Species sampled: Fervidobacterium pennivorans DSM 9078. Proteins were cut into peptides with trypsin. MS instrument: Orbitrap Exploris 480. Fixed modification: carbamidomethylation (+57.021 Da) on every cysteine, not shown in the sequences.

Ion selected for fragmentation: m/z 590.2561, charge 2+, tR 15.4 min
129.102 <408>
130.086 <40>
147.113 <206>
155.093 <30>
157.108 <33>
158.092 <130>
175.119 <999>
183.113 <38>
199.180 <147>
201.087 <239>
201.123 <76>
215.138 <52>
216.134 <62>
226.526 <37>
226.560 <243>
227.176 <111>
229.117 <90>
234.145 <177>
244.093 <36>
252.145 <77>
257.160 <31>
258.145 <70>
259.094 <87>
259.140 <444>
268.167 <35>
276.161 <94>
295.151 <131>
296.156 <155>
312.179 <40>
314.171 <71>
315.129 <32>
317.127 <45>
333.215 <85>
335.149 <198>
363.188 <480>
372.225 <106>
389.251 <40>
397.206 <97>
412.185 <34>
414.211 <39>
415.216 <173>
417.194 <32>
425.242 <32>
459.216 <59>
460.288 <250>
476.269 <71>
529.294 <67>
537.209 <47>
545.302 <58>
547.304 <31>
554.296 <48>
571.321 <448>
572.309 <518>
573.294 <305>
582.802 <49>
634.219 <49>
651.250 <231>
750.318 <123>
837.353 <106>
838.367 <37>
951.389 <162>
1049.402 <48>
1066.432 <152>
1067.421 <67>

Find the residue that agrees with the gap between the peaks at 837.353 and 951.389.
The spacing comes out at 114.036. That corresponds to asparagine (N), residue mass 114.043.

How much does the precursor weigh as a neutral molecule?
Mass (neutral) 1178.498 Da, computed as (m/z − 1.00728) × 2.

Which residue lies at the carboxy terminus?
Arginine (R).

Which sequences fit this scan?
IDNSVNSDCR, 99%

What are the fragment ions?
175.119: y1; 335.149: y2; 537.209: y4; 651.250: y5; 750.318: y6; 837.353: y7; 951.389: y8; 1066.432: y9; 229.117: b2; 157.108: y1-H2O; 158.092: y1-NH3; 634.219: y5-NH3; 317.127: y5-H2O^2+; 1049.402: y9-NH3; 412.185: b4-H2O; 201.123: a2

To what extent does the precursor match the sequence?
The calculated m/z equals 590.2566; accordingly, the error equals -0.8 ppm.

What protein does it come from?
Dipeptidyl aminopeptidase/acylaminoacyl peptidase (Ferpe_1527, H9UDK2), residues 305 to 314.